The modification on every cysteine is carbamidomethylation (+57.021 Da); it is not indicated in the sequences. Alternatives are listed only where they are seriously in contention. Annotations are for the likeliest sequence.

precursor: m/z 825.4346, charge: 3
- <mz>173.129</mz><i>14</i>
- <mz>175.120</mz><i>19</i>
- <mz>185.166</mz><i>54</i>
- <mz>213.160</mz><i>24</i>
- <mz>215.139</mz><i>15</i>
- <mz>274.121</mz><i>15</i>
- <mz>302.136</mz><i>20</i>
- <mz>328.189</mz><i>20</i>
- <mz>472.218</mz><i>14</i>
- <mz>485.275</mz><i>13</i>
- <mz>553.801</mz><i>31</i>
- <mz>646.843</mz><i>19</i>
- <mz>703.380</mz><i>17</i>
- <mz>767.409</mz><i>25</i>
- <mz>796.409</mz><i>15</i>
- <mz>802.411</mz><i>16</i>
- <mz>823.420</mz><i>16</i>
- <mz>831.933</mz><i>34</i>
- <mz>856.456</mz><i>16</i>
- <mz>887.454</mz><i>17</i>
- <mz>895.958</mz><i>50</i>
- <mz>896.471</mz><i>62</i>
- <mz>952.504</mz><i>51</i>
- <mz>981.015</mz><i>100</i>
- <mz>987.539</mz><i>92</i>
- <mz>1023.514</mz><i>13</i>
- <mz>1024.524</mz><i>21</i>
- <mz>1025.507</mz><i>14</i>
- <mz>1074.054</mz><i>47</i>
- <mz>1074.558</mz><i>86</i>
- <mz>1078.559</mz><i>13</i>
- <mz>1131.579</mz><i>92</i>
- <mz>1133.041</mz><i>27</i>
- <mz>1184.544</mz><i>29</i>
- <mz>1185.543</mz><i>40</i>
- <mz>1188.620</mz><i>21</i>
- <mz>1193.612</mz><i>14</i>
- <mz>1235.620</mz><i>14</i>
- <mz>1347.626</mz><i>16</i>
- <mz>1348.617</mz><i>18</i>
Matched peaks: {"y(1)+ +R": 175.120, "y(9)++": 553.801, "y(10)++ +W": 646.843, "y(11)++ +L": 703.380, "y(12)++ +Q": 767.409, "y(13)++ +E": 831.933, "y(14)++ +Q": 895.958, "y(15)++ +L": 952.504, "y(16)++ +G": 981.015, "y(17)++ +W": 1074.054, "y(18)++ +D": 1131.579, "b(2)+ +VL": 213.160, "b(3)+ +D": 328.189, "y(13)-NH3++": 823.420, "y(14)-NH3++": 887.454, "a(2)+": 185.166, "internal LDWG": 472.218, "y(17)++ isotope": 1074.558}
Likeliest peptide: VLDWGLQEQLWPHMEALRPR, probability 0.99
Elemental formula: C113H172N32O29S
Monoisotopic mass: 2473.2689 Da
Mass error: +5.3 ppm
Explained intensity: 58%
Backbone bonds with an ion: 11 of 19
Observed mass: 2473.282 Da

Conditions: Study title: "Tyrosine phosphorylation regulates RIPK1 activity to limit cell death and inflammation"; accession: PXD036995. The material is from Homo sapiens. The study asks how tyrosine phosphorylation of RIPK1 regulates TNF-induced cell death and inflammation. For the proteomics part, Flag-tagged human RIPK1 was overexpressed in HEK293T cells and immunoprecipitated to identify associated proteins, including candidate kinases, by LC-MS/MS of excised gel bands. Experimental condition: strain: HEK293T; material: cells; genotype: overexpression of Flag-tagged human RIPK1; treatment: anti-Flag pull-down of Flag-RIPK1; extract: anti-Flag immunoprecipitate, in-gel tryptic digest. Digestion: trypsin. Setup: Orbitrap Fusion, HCD.